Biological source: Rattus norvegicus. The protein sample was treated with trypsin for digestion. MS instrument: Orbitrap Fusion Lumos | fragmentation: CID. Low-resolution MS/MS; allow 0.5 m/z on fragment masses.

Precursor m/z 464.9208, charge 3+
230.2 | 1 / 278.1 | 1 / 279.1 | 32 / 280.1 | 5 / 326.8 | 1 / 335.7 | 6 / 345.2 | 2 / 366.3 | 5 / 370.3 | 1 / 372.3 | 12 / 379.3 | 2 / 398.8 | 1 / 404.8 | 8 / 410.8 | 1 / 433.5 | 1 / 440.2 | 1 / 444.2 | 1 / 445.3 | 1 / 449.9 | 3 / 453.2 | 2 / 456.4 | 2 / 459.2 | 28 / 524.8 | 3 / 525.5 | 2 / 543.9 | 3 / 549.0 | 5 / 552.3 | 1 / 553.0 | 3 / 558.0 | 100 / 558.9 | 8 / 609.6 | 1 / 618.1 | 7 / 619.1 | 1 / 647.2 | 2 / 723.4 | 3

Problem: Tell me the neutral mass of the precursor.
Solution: 1391.741 Da = 3 × (m/z − 1.00728).

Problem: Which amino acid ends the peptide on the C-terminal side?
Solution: Tyrosine, symbol Y.

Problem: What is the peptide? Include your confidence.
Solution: (tmt)-THSDSK(tmt)PY [fairly confident]

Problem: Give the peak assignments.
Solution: 279.1 y(2), 335.7 b(4)^2+, 372.3 b(6)^3+, 379.3 b(5)^2+, 459.2 precursor-H2O^3+, 549.0 b(6)-H2O^2+, 558.0 b(6)^2+, 723.4 y(4)